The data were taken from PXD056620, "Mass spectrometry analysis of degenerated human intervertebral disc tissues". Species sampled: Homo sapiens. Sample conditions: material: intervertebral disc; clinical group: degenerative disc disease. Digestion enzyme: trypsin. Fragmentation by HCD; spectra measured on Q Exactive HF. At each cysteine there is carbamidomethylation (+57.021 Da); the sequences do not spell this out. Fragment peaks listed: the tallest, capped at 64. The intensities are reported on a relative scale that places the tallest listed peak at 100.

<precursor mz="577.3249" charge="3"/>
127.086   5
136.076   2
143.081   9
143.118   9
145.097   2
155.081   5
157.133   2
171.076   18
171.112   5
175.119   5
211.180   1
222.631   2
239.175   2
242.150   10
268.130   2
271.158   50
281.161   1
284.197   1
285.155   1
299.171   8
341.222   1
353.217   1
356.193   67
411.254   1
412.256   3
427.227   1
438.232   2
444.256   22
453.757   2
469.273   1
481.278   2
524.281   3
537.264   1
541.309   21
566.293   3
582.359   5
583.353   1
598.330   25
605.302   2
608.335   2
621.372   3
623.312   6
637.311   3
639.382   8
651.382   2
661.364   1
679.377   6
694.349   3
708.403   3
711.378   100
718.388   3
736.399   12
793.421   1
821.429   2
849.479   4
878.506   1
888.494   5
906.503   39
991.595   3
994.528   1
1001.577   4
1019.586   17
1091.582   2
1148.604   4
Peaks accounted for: 175.119 -> y1, 444.256 -> y4, 222.631 -> y4^2+, 541.309 -> y5, 271.158 -> y5^2+, 598.330 -> y6, 711.378 -> y7, 356.193 -> y7^2+, 994.528 -> y10, 1091.582 -> y11, 1148.604 -> y12, 171.112 -> b2, 284.197 -> b3, 582.359 -> b6, 639.382 -> b7, 849.479 -> b9, 906.503 -> b10, 453.757 -> b10^2+, 1019.586 -> b11, 427.227 -> y4-NH3, 524.281 -> y5-NH3, 694.349 -> y7-NH3, 566.293 -> y12-NH3^2+, 621.372 -> b7-H2O, 888.494 -> b10-H2O, 1001.577 -> b11-H2O, 143.118 -> a2, 878.506 -> a10, 991.595 -> a11, 127.086 -> internal-GP-CO, 143.081 -> internal-GP[+15.9949]-CO, 155.081 -> internal-GP, 171.076 -> internal-GP[+15.9949], 242.150 -> internal-P[+15.9949]K, 268.130 -> internal-GPP[+15.9949], 299.171 -> internal-GP[+15.9949]K, 412.256 -> internal-LGP[+15.9949]K, 537.264 -> internal-P[+15.9949]GPP[+15.9949]GV
Match: GLLGP[+15.9949]KGPP[+15.9949]GIP[+15.9949]GPP[+15.9949]GVR (confidence 75%)
Precursor neutral mass: 1728.953 Da